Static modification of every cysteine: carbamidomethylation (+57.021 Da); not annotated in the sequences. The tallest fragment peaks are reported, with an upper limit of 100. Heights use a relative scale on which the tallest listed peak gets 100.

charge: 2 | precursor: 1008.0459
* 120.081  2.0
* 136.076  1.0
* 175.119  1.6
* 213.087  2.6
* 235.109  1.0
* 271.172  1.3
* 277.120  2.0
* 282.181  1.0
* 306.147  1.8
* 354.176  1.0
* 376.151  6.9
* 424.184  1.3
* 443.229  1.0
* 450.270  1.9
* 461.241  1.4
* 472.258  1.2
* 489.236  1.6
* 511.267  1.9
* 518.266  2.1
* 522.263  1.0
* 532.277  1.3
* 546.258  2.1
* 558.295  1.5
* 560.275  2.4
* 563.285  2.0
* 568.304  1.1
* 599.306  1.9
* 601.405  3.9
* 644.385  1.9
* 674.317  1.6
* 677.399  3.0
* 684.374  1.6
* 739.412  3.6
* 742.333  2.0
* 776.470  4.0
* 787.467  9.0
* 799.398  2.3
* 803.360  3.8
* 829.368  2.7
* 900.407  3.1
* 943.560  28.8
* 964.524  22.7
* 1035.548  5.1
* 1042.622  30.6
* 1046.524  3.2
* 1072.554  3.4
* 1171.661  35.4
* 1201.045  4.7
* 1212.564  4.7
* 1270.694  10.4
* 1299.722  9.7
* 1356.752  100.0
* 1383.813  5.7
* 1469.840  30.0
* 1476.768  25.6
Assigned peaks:
136.08,Y immonium
175.12,y1
213.09,int. PD
376.15,int. PDY
489.24,int. PDYL
518.27,a5
546.26,b5
601.41,y5
674.32,int. PDYLGQ
787.47,y7
943.56,y9
1042.62,y10
1171.66,y11
1299.72,y12
1356.75,y13
1469.84,y14
Proposed peptides: {"VAPDYLGQEVGVGESLILR": "99%"}
Calculated monoisotopic mass: 2014.0735 Da | Error: +1.9 ppm | Backbone bonds with an ion: 9 of 18 | Neutral mass: 2014.077 Da

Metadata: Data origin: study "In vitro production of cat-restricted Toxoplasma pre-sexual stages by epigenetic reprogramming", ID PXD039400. Organisms in this study: Homo sapiens and Toxoplasma gondii RH. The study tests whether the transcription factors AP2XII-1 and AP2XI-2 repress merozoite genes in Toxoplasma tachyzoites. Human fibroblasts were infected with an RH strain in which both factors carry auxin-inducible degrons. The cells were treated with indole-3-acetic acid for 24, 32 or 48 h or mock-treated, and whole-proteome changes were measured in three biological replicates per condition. The sample: strain: RH AP2XII-1 mAID / AP2XI-2 mAID; material: infected human foreskin fibroblast cells; genotype: AP2XII-1 and AP2XI-2 conditional double knockdown (auxin-inducible degron); treatment: indole-3-acetic acid (AP2 depletion); time: 48 h; medium: DMEM with 10% fetal bovine serum. Proteolysis: trypsin. Analysis was carried out on Q Exactive HF.